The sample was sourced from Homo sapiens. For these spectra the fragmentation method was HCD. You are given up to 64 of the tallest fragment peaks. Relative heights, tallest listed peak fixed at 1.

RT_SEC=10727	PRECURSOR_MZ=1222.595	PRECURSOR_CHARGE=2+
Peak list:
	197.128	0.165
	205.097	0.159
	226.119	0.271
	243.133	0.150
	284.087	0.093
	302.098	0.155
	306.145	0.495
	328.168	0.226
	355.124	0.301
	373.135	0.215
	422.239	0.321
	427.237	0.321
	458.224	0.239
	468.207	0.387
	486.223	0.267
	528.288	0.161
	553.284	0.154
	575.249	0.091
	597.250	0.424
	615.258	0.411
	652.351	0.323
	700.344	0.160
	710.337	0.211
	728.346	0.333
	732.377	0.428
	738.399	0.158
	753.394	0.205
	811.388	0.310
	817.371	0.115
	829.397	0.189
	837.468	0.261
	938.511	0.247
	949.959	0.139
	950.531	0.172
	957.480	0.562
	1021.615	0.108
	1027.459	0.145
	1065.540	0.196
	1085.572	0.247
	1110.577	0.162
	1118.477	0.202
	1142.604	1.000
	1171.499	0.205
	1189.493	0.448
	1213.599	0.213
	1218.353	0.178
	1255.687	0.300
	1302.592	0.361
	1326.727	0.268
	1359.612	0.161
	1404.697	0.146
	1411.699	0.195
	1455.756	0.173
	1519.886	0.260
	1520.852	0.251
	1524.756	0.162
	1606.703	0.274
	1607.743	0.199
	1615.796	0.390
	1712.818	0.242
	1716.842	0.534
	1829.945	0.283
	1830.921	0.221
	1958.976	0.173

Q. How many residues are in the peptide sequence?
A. Length: 22 residues.

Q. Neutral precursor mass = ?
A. Neutral mass: 2443.175 Da; formula: (m/z − 1.00728) × 2.

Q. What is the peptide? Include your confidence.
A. EGDALELTC(cam)EAIGKPQPVMVTW, 99%

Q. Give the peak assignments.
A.
205.097: y1
306.145: y2
732.377: y6
957.480: y8
1085.572: y9
1142.604: y10
1255.687: y11
1326.727: y12
1455.756: y13
1615.796: y14
1716.842: y15
1829.945: y16
1958.976: y17
302.098: b3
373.135: b4
486.223: b5
615.258: b6
728.346: b7
829.397: b8
1118.477: b10
1189.493: b11
1302.592: b12
1359.612: b13
1712.818: b16
284.087: b3-H2O
355.124: b4-H2O
468.207: b5-H2O
597.250: b6-H2O
710.337: b7-H2O
811.388: b8-H2O
1171.499: b11-H2O
458.224: a5
1213.599: prec-H2O²⁺
197.128: internal PV
226.119: internal PQ
243.133: internal LE
328.168: internal PVM
422.239: internal PQPV
427.237: internal PVMV
528.288: internal PVMVT
553.284: internal PQPVM
652.351: internal PQPVMV

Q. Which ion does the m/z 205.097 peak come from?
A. The peak at m/z 205.097 belongs to y1, i.e. the last residue (W), charge 1+.

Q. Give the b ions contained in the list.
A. b3, b4, b5, b6, b7, b8, b10, b11, b12, b13 and b16.

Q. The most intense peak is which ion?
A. The ion y10 gives the peak at m/z 1142.604; it corresponds to the last 10 residues (GKPQPVMVTW), charge 1+.